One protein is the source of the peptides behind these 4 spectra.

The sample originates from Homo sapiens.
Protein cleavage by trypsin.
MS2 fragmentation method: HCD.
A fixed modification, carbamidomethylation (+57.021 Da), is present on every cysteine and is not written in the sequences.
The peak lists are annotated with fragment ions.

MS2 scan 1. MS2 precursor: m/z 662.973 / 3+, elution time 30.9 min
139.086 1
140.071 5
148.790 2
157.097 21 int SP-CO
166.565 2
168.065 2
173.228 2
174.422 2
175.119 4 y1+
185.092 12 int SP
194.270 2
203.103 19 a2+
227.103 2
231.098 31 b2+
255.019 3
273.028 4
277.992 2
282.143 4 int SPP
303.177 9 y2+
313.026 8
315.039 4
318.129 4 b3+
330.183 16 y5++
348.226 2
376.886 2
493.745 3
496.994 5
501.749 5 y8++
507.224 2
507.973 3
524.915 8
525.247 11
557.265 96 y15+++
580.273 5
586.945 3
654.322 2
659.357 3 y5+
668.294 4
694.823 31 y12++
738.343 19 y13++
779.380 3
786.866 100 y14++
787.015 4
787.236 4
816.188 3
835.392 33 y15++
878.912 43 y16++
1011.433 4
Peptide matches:
  TESPPSPSSDVEDAREQR [99%]

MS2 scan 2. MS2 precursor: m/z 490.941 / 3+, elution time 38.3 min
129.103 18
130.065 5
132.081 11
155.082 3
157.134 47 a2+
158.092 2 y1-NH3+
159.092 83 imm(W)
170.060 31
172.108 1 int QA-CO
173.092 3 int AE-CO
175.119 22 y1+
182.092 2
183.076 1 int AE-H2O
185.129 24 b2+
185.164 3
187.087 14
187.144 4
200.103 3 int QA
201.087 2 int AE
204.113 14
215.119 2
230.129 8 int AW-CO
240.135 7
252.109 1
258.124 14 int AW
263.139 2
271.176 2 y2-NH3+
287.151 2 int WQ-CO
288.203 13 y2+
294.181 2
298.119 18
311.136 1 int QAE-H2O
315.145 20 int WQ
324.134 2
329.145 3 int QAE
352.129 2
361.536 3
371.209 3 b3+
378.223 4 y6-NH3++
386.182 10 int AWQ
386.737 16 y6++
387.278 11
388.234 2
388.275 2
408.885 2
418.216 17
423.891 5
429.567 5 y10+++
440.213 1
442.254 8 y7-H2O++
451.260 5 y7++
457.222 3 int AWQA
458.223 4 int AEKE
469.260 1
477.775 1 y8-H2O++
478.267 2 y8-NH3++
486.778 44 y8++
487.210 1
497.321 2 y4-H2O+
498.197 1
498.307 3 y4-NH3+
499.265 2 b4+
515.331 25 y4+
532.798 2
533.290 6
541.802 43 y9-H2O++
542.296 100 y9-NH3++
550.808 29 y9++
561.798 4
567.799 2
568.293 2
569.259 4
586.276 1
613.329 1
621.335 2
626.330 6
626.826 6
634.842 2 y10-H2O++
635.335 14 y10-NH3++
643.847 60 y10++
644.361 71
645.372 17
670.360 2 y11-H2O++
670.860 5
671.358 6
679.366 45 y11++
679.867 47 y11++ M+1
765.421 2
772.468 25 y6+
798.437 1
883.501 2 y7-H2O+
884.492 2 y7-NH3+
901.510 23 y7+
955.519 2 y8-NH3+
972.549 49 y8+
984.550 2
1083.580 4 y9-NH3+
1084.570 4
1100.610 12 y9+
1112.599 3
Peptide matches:
  LAWQAEKEQVIR [99%]

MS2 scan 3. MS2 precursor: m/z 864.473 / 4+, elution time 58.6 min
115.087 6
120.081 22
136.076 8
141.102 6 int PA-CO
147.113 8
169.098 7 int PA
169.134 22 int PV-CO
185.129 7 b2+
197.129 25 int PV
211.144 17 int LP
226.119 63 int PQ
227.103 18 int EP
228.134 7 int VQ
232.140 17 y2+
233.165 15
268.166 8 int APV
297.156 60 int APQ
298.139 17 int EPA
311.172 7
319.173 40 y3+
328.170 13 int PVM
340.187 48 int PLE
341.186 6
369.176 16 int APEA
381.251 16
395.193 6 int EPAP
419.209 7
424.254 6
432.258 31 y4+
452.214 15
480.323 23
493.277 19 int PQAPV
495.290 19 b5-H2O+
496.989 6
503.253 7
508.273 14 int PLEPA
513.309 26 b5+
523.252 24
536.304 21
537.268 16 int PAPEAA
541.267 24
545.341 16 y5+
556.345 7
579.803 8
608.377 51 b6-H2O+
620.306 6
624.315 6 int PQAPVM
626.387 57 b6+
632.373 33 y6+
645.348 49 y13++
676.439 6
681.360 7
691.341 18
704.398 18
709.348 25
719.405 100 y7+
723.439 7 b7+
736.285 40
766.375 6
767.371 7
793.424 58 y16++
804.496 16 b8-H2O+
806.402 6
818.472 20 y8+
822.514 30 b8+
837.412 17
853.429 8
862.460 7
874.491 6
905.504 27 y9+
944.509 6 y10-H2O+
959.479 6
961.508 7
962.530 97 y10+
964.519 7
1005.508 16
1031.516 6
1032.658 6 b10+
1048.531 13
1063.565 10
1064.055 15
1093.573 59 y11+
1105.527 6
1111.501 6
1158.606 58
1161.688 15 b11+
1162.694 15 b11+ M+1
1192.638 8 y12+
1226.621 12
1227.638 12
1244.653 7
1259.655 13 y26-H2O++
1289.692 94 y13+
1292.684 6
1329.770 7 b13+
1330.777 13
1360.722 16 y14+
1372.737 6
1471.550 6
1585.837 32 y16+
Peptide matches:
  AIVQTLPVPLEPAPEAATAPQAPVMGSVSSLISGR [99%]

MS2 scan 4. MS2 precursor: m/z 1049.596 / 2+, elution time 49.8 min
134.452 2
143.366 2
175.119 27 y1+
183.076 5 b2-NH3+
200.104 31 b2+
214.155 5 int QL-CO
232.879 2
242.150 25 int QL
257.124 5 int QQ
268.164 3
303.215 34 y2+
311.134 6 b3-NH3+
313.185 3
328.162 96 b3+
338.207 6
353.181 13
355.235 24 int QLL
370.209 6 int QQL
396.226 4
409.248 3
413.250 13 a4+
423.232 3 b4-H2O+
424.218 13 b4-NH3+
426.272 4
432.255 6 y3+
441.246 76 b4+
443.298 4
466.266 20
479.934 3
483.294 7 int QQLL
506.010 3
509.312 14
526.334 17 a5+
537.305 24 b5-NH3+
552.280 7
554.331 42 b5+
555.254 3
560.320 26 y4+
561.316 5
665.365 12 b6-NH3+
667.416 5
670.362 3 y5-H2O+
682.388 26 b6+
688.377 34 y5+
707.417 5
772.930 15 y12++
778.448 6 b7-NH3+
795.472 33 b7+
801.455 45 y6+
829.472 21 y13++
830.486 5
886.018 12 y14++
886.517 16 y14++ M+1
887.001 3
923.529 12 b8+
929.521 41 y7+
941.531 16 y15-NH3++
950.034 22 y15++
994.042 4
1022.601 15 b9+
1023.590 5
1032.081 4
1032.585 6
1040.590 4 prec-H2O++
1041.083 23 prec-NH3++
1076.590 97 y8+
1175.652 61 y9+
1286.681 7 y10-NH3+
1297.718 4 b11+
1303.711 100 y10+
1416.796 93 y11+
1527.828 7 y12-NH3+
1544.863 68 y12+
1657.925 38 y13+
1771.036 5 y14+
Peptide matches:
  AQQLLQLQVFQLQQEKR [99%]

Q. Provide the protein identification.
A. Leucine zipper putative tumor suppressor 2 (LZTS2, Q9BRK4).

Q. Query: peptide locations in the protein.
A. AIVQTLPVPLEPAPEAATAPQAPVMGSVSSLISGR (2-36), TESPPSPSSDVEDAREQR (97-114), AQQLLQLQVFQLQQEKR (386-402), LAWQAEKEQVIR (601-612).

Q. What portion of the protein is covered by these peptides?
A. Out of 669 residues, 82; that is 12%.